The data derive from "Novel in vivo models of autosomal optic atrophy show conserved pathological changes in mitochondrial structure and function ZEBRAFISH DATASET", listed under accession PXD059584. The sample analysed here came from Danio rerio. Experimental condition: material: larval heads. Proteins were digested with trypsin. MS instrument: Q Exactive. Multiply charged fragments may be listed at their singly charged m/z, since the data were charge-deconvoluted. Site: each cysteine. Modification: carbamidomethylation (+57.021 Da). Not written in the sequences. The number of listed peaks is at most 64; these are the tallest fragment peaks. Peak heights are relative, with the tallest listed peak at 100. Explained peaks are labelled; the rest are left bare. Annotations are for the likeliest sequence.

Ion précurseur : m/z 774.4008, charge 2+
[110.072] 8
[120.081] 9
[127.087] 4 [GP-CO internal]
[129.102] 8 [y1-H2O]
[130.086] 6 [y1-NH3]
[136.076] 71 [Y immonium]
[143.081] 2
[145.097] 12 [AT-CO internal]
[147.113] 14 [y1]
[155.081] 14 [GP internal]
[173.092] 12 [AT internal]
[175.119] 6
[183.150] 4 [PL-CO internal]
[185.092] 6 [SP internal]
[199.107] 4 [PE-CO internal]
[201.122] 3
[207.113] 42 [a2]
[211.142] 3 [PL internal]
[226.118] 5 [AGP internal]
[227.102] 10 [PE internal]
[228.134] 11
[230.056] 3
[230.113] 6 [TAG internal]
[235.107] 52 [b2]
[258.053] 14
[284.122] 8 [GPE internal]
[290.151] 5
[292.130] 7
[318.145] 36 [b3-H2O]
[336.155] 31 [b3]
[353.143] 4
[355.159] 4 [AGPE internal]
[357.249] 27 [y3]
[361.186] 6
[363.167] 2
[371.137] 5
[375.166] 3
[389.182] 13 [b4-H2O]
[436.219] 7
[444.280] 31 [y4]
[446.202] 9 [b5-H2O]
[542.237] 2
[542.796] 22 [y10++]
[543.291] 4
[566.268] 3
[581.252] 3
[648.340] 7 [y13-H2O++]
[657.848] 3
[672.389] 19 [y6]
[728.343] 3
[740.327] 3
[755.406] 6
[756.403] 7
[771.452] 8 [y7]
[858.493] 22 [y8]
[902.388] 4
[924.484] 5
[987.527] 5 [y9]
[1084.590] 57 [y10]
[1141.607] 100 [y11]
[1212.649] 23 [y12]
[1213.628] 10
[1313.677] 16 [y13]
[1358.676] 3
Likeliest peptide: YATAGPESVEVSPLK, probability 0.99
Elemental formula: C69H110N16O24
Bond coverage: 11 of 14
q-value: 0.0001
Source protein: Transporter (slc6a9, Q4FIV6)
Location: 597-611
Measured neutral mass: 1546.787 Da
Residues the ladder does not order: Y1-A2, E10-V11, P13-L14